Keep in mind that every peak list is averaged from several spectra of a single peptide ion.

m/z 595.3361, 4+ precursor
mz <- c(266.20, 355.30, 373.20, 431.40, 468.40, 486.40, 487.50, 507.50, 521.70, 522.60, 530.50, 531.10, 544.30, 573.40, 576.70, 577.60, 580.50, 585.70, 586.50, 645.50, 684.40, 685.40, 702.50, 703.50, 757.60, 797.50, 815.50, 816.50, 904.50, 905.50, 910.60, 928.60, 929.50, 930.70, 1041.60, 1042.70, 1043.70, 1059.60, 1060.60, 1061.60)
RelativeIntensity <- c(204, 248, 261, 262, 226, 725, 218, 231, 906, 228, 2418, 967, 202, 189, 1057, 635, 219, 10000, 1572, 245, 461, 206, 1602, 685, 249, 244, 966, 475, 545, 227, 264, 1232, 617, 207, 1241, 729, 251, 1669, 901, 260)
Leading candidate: HLNRQVEAMEKLINLTDILK
How sure: high
Mods: none
Elemental formula: C104H180N30O31S
Intensity explained: 42%
Protein: Phosphatidylinositol 4,5-bisphosphate 3-kinase catalytic subunit alpha isoform (Pik3ca, A0A0G2K344)
Protein positions: 701-720
Protein's organism: Rattus norvegicus
Order taken from the database: H1-E10, K11-N14, L15-D17, I18-K20
Annotation: 355.30 [y3-H2O] | 373.20 [y3] | 521.70 [b13+++ or y9++] | 585.70 [y10++] | 684.40 [y6-H2O] | 702.50 [y6] | 703.50 [y6 isotope]

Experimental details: The sample analysed here came from Rattus norvegicus. Fragmentation method: CID. Expect fragment mass errors of up to 0.5 m/z.